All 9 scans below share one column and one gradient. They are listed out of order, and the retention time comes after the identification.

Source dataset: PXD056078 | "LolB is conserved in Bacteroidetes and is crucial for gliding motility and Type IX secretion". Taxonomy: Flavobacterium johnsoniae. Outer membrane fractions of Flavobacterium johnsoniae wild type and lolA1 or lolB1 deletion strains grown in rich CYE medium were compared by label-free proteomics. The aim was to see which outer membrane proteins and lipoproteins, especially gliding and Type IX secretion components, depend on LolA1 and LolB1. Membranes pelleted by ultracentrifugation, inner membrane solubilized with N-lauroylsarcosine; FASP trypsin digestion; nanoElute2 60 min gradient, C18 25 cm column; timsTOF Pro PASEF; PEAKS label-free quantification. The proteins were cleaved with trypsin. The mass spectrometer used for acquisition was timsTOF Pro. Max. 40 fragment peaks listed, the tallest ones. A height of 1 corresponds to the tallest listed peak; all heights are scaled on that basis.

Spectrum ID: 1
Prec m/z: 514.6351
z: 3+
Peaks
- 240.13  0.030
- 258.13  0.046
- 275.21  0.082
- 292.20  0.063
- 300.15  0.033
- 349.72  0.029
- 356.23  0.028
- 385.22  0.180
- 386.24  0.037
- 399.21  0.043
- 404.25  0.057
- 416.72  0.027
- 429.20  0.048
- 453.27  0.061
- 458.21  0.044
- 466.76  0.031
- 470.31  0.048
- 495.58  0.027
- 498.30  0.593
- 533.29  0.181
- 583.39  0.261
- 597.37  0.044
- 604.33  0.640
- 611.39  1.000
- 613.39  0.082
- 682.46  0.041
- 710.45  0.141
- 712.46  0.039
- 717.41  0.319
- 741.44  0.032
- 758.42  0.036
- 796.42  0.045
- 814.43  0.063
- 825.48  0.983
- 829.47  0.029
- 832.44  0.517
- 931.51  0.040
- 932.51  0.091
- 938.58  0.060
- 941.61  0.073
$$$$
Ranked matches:
- LRDLIVDIAEEKK	0.99
Ion assignments:
275.21,y2 +KK
404.25,y3 +E
533.29,y4 +E
604.33,y5 +A
717.41,y6 +I
832.44,y7 +D
416.72,y7++
931.51,y8 +V
385.22,b3 +LRD
498.30,b4 +L
611.39,b5 +I
710.45,b6 +V
825.48,b7 +D
938.58,b8 +I
386.24,y3-H2O
814.43,y7-H2O
470.31,a4
583.39,a5
682.46,a6
300.15,int(DIA)
429.20,int(DIAE)
Elution time: 33.1 minutes

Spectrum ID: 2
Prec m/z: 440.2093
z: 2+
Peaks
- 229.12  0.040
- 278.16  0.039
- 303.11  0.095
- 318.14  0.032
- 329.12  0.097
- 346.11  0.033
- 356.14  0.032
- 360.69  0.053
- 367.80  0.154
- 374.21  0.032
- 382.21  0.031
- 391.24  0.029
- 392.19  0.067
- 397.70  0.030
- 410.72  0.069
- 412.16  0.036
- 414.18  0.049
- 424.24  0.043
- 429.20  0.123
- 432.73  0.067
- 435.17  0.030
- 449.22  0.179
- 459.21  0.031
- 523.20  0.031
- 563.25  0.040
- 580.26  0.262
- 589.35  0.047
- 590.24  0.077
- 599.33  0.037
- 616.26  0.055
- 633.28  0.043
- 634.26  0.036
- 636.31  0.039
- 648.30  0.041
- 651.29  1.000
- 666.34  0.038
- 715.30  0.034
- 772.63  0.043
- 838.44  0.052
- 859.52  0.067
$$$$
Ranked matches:
- DIAMGNMK	0.98
Ion assignments:
278.16,y2 +MK
449.22,y4 +GN
580.26,y5 +M
651.29,y6 +A
229.12,b2 +DI
634.26,y6-NH3
715.30,b7-H2O
Elution time: 22.0 minutes

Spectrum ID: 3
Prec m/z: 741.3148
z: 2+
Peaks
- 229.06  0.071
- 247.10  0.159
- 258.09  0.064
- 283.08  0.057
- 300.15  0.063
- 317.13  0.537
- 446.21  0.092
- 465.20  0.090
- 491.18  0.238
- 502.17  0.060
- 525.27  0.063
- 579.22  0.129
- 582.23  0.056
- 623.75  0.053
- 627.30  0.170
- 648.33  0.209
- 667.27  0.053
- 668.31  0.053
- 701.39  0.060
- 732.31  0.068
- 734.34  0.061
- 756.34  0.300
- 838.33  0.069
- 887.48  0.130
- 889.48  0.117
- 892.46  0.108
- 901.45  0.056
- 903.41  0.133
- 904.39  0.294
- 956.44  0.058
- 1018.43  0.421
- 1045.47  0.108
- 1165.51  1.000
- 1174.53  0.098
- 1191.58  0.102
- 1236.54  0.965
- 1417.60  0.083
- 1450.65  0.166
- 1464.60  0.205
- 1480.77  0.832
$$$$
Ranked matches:
- NMAFDFEYETSK	0.99
Ion assignments:
627.30,y5
756.34,y6 +E
903.41,y7 +F
1018.43,y8 +D
1165.51,y9 +F
1236.54,y10 +A
317.13,b3 +NMA
579.22,b5 +FD
732.31,precursor-H2O++
Elution time: 38.3 minutes

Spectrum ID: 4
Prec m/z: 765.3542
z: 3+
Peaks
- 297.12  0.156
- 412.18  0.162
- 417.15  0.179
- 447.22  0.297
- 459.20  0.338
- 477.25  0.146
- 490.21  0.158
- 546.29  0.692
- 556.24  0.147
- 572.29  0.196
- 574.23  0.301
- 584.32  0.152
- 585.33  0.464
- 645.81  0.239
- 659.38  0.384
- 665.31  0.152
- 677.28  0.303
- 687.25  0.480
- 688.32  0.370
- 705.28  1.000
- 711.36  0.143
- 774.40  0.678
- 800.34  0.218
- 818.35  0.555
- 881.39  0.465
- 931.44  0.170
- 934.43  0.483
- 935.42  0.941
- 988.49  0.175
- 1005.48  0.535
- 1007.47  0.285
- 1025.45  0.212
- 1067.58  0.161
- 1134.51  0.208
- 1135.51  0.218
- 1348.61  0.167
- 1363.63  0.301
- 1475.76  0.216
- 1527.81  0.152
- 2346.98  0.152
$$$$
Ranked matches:
- MDSEELIITQEAC(cam)DIVNEGK	0.99
Ion assignments:
447.22,y4
546.29,y5 +V
659.38,y6 +I
774.40,y7 +D
934.43,y8 +C(cam)
1005.48,y9 +A
1134.51,y10 +E
1363.63,y12 +TQ
705.28,b6
818.35,b7 +I
931.44,b8 +I
459.20,y8-NH3++
800.34,b7-H2O
677.28,a6
1135.51,y10 isotope
Elution time: 48.3 minutes

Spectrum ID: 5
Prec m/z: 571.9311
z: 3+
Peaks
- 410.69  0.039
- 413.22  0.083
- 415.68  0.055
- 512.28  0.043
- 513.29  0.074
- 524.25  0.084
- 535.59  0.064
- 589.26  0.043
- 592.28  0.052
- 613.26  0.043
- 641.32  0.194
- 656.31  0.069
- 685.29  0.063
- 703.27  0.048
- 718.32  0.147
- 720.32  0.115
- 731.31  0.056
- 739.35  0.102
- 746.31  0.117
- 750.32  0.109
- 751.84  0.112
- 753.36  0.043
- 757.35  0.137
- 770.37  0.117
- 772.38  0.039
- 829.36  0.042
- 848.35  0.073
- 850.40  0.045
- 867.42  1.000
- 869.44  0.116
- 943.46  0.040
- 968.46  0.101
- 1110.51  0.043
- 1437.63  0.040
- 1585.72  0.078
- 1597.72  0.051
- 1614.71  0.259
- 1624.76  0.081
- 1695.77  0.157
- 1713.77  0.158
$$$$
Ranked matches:
- VDKENC(cam)TPEEVHEK	0.99
Ion assignments:
413.22,y3 +HEK
512.28,y4 +V
641.32,y5 +E
770.37,y6 +E
867.42,y7 +P
968.46,y8 +T
1614.71,y13
746.31,b6
613.26,y10-NH3++
718.32,a6
1713.77,precursor
Elution time: 10.0 minutes

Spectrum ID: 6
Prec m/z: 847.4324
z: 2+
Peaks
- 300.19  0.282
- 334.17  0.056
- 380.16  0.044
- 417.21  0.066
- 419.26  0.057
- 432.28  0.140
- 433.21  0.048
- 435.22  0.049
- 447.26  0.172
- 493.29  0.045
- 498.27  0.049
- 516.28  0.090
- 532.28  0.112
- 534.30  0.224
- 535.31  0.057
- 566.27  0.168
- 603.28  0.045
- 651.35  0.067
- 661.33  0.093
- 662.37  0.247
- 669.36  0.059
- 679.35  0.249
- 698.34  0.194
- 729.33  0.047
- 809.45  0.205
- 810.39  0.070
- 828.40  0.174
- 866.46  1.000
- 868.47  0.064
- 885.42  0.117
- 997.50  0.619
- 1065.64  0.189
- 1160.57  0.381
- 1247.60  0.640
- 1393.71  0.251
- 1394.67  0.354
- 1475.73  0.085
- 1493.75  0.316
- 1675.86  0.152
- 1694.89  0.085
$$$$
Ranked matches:
- SLVFSYMGFETSVVK	0.99
Ion assignments:
432.28,y4
662.37,y6 +ET
809.45,y7 +F
866.46,y8 +G
997.50,y9 +M
1160.57,y10 +Y
1247.60,y11 +S
1394.67,y12 +F
1493.75,y13 +V
300.19,b3 +SLV
447.26,b4 +F
534.30,b5 +S
828.40,b7 +YM
885.42,b8 +G
1475.73,y13-H2O
516.28,b5-H2O
679.35,b6-H2O
810.39,b7-H2O
419.26,a4
334.17,int(VFS)
Elution time: 51.2 minutes

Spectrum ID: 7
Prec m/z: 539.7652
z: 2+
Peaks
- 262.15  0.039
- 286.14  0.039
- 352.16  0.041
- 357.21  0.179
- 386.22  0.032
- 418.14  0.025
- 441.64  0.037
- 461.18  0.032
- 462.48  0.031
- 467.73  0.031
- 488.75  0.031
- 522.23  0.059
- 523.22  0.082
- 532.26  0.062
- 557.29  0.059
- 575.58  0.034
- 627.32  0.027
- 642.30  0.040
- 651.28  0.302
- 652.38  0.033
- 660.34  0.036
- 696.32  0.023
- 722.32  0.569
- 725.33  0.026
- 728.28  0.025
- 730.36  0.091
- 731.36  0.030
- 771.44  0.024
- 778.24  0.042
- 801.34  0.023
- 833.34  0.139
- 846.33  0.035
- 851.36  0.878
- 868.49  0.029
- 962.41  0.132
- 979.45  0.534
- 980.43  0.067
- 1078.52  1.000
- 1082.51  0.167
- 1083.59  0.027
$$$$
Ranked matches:
- VKEAEMESR	0.99
Ion assignments:
262.15,y2 +SR
522.23,y4 +ME
651.28,y5 +E
722.32,y6 +A
851.36,y7 +E
979.45,y8 +K
357.21,b3 +VKE
833.34,y7-H2O
1078.52,precursor
Elution time: 8.7 minutes

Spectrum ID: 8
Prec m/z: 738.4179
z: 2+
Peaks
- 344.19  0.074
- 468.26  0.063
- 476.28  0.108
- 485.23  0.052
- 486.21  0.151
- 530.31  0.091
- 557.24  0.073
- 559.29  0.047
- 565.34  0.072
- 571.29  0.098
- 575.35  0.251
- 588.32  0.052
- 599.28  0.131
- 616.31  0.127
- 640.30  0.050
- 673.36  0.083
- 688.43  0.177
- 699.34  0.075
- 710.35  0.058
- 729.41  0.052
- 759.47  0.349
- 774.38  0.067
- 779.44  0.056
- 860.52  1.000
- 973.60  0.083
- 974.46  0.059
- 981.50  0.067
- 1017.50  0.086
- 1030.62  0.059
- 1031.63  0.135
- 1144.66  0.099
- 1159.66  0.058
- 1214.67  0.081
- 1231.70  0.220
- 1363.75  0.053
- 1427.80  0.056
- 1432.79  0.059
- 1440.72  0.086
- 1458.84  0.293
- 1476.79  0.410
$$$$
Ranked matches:
- LMSNGITALVSITR	0.99
Ion assignments:
476.28,y4
575.35,y5 +V
688.43,y6 +L
759.47,y7 +A
860.52,y8 +T
973.60,y9 +I
1030.62,y10 +G
1144.66,y11 +N
1231.70,y12 +S
616.31,b6
1214.67,y12-NH3
673.36,y13-NH3++
486.21,b5-NH3
599.28,b6-NH3
699.34,b7-H2O
729.41,precursor-H2O++
Elution time: 47.6 minutes

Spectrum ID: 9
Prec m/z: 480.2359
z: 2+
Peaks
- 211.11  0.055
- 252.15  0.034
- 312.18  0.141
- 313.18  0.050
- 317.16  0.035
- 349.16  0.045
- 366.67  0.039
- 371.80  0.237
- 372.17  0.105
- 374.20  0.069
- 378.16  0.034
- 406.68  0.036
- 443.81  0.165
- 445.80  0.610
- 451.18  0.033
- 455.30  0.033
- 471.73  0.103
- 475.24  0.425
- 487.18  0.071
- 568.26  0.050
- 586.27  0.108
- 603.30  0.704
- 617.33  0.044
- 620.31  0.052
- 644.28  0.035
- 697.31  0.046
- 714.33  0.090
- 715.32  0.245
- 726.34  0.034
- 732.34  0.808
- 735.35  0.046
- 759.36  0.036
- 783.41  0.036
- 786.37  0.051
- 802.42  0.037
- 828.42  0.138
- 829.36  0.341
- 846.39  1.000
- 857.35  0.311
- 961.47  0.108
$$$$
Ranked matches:
- LNEQYHR	0.99
Ion assignments:
312.18,y2 +HR
475.24,y3 +Y
603.30,y4 +Q
732.34,y5 +E
846.39,y6 +N
586.27,y4-NH3
714.33,y5-H2O
715.32,y5-NH3
829.36,y6-NH3
Elution time: 8.9 minutes